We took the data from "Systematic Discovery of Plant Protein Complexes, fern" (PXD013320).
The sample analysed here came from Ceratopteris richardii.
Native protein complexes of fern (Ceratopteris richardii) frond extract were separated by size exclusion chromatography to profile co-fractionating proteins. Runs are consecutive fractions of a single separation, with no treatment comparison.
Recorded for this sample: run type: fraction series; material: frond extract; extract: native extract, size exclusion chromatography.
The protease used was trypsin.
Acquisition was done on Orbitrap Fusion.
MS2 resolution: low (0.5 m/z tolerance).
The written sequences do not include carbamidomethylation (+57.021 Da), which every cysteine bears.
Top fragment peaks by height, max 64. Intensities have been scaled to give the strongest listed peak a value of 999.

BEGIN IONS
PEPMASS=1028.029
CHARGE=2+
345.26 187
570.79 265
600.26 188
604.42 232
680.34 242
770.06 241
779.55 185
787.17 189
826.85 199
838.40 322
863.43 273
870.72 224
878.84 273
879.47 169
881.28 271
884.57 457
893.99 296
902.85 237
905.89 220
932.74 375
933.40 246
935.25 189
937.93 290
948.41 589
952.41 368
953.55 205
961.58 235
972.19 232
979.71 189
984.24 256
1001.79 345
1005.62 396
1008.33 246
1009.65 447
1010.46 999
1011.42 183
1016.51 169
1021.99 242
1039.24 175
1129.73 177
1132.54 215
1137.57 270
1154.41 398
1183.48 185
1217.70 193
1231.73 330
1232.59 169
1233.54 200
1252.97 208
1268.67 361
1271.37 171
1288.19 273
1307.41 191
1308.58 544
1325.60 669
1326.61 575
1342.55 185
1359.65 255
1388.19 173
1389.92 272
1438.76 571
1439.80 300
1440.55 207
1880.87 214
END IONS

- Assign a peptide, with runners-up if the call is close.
  FLQEVLGNTTNGTTYAGIR (secure)

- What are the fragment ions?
  345.26 y3 | 600.26 b5-NH3 | 680.34 y6 | 787.17 b7 | 838.40 y8 | 952.41 y9 | 953.55 y9 isotope | 1137.57 y11-NH3 | 1154.41 y11 | 1217.70 b11 | 1268.67 y12 | 1325.60 y13 | 1326.61 y13 isotope | 1438.76 y14 | 1439.80 y14 isotope | 1880.87 b18

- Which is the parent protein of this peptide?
  Aldehyde dehydrogenase domain-containing protein (KP509_16G073500, A0A8T2T3J9), residues 471 to 489.

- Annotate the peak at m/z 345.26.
  m/z 345.26 is labelled y3, which refers to the last 3 residues (GIR), charge 1+.

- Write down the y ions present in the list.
  y3, y6, y8, y9, y11, y12, y13 and y14.